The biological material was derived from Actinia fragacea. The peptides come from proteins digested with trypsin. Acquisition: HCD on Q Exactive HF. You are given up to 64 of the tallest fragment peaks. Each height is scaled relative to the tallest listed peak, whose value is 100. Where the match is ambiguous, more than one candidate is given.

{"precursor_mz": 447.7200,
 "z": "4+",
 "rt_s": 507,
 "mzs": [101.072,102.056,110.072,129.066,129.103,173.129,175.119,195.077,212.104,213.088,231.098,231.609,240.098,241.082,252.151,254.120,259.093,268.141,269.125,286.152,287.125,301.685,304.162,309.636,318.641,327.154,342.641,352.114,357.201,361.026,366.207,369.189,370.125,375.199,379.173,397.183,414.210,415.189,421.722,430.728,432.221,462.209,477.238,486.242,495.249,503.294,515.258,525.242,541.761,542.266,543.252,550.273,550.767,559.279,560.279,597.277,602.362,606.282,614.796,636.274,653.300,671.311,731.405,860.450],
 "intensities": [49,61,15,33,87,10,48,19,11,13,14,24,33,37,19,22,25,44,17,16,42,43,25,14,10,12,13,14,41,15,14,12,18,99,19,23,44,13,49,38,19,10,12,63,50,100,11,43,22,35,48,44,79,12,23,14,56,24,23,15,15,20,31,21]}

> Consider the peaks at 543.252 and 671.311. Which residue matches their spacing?
With a residue mass of 128.059, glutamine (Q) matches the gap of 128.059.

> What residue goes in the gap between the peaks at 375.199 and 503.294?
Gap 128.095: lysine (K), residue mass 128.095.

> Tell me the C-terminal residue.
Arginine, symbol R.

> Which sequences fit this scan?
{"EREQQQEEEVKAER": "confident"}

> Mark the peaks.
[(101.072, "imm. Q"), (102.056, "a1"), (175.119, "y1"), (231.098, "EE-CO internal"), (241.082, "EE-H2O internal"), (252.151, "y4++"), (259.093, "EE internal"), (268.141, "b2-H2O"), (269.125, "b2-NH3"), (286.152, "b2"), (301.685, "y5++"), (304.162, "y2"), (327.154, "b5-H2O++"), (357.201, "y6-H2O++"), (366.207, "y6++"), (375.199, "y3"), (397.183, "b3-H2O"), (414.210, "REQ internal"), (421.722, "y7-H2O++"), (430.728, "y7++"), (486.242, "y8-H2O++"), (495.249, "y8++"), (503.294, "y4"), (515.258, "a4"), (525.242, "b4-H2O"), (542.266, "REQQ internal"), (543.252, "b4"), (550.273, "y9-H2O++"), (550.767, "y9-NH3++"), (559.279, "y9++"), (602.362, "y5"), (614.796, "y10-NH3++"), (653.300, "b5-H2O"), (671.311, "b5"), (731.405, "y6"), (860.450, "y7")]

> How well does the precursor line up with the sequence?
m/z (calc) = 447.7184; error = +3.5 ppm.

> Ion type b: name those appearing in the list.
b2, b4 and b5.

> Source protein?
RNA-binding protein 25-like isoform X1 (LOC116309075, A0A6P8J6Q8, Actinia tenebrosa), residues 96 to 109.

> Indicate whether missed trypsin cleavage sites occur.
Total missed: 2 (after R2 and K11).